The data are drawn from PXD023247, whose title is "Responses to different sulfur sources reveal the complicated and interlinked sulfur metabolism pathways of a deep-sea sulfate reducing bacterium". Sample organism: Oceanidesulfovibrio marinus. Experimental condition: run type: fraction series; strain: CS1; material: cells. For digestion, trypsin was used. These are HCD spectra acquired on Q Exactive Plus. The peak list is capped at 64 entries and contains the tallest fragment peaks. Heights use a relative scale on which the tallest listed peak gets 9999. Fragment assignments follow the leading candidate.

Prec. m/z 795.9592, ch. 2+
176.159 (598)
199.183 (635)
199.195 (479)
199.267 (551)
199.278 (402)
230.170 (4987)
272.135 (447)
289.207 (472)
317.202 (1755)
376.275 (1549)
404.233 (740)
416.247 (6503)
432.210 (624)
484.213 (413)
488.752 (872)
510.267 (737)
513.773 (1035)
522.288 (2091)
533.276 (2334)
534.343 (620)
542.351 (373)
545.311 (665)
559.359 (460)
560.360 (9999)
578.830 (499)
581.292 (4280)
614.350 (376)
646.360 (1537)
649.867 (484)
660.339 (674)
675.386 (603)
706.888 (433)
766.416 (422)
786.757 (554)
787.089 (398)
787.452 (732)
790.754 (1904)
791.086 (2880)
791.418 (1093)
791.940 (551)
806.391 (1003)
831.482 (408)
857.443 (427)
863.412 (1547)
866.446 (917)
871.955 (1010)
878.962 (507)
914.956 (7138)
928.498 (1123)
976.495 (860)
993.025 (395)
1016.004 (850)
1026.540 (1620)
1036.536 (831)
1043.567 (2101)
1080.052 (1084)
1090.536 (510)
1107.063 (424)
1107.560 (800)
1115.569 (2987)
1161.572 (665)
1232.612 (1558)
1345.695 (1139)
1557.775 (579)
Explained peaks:
376.275 → y1 +K[TMT6plex]
534.343 → y3 +SA
317.202 → b1 +[TMT6plex]-S
545.311 → b3 +ID
660.339 → b4 +D
289.207 → a1
230.170 → intact tag
Possible peptides:
  [TMT6plex]-SIDDVNAISAK[TMT6plex] (confidence 0.90)
Mods: a TMT 6/10/11-plex tag on the N-terminus and a TMT 6/10/11-plex tag on K11
Elemental formula: C63[13C]8H121N15[15N]2O23
Calculated monoisotopic mass: 1589.9030 Da
Intensity explained: 12%
Bond coverage: 5 of 10
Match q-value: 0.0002
Precursor neutral mass: 1589.904 Da
Stretches of unproven order: I2-D3, V5-I8, S9-A10